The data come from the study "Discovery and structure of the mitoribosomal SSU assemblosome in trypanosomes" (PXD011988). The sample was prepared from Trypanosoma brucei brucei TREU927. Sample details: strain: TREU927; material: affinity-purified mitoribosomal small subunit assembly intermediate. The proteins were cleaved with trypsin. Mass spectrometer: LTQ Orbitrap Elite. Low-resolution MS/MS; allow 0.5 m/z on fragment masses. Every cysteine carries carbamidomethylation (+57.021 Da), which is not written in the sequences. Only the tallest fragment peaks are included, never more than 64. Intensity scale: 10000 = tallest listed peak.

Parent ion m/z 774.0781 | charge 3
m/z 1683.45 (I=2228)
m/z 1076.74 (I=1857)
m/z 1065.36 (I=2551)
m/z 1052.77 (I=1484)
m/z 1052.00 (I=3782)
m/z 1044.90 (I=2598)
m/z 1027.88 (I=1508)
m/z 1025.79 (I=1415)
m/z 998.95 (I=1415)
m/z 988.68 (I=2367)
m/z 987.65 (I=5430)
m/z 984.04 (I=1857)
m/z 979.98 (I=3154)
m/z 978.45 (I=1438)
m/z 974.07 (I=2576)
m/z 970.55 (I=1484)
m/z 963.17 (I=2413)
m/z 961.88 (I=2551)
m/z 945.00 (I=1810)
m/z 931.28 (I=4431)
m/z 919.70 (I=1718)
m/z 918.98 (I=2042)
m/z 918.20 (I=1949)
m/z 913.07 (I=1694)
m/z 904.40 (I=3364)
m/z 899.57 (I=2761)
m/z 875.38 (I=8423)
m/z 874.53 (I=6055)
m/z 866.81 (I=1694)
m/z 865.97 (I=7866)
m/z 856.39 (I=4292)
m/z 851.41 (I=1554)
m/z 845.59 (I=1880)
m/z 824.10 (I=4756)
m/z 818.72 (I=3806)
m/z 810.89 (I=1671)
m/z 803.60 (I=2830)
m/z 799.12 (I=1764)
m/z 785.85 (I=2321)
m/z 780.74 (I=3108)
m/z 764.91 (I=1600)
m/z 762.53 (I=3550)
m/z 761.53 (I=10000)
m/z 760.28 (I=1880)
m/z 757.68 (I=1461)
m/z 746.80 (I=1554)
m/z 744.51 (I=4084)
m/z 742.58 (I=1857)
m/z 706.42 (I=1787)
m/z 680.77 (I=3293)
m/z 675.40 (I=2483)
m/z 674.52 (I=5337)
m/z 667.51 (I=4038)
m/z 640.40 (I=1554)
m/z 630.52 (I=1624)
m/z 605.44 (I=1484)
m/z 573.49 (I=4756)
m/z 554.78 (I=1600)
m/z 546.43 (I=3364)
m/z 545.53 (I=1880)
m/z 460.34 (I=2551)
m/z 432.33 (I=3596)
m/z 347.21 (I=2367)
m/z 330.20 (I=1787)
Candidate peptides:
1. AFQILTEALGSLDSISQNSGLR	99%
Chemical formula: C100H166N28O35 | Calculated monoisotopic mass: 2319.2070 Da | Backbone bonds with an ion: 11 of 21 | Taxon: Trypanosoma brucei | Measured neutral mass: 2319.212 Da
Interpreted peaks:
y7	761.53
b9 or y19^2+	987.65
y6 or b6	674.52
b5	573.49
y16^2+ or b16^2+	824.10
y18^2+	931.28
y7-17	744.51
y13^2+	667.51
y20^2+	1052.00
y4	432.33
y7 M+1	762.53
y5	546.43
b13^2+	680.77
b15^2+	780.74
b7	803.60
b4	460.34
b3	347.21
y10	1076.74
b18^2+	945.00
b3-17	330.20